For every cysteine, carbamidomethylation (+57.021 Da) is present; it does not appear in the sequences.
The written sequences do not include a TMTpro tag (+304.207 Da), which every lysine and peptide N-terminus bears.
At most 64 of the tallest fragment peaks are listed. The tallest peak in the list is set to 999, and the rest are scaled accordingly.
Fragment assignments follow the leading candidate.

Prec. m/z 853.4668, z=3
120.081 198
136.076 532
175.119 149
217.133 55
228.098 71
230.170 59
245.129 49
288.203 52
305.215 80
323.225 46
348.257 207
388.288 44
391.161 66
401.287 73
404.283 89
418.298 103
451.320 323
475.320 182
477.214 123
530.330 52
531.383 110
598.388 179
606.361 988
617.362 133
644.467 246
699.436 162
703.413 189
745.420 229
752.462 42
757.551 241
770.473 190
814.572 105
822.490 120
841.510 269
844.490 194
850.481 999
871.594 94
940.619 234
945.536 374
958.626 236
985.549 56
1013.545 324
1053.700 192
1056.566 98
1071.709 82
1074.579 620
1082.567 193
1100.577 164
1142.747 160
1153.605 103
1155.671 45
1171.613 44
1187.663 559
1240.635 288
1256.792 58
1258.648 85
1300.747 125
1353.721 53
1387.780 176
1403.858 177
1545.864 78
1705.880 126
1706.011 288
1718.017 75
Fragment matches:
175.119,y1
288.203,y2
401.287,y3
530.330,y4
617.362,y5
745.420,y6
844.490,y7
945.536,y8
1074.579,y9
1187.663,y10
1300.747,y11
1387.780,y12
404.283,b1
475.320,b2
606.361,b3
703.413,b4
850.481,b5
1013.545,b6
1100.577,b7
1171.613,b8
1258.648,b9
1056.566,y9-H2O
1082.567,b7-H2O
1153.605,b8-H2O
1240.635,b9-H2O
1353.721,b10-H2O
822.490,a5
985.549,a6
217.133,int(PF-CO)
245.129,int(PF)
120.081,imm. F
136.076,imm. Y
305.215,whole tag
ID: VAMPFYSASLIETVQSEIIR
Posterior probability: 99%
Runners-up: none close
Elemental formula: C110[13C]7H189N25[15N]2O34S; Calculated monoisotopic mass: 2557.3787 Da; Error: -0.0 ppm; Intensity explained: 63%; Bond coverage: 19 of 19; Protein match: Mitochondrial outer membrane protein SLC25A46 (Slc25a46, Q5EB62); Neutral mass: 2557.379 Da; Specificity: one end was not made by the enzyme

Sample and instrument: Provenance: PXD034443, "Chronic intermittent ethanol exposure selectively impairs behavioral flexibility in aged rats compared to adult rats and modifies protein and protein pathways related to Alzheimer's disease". The sample analysed here came from Rattus norvegicus. Conditions of this sample: material: hippocampus; time: aged (70 weeks old at start); tmt mix: ethanol gavage and water gavage rats; fraction: 13. Protein digestion was performed with trypsin. Which instrument? Q Exactive HF.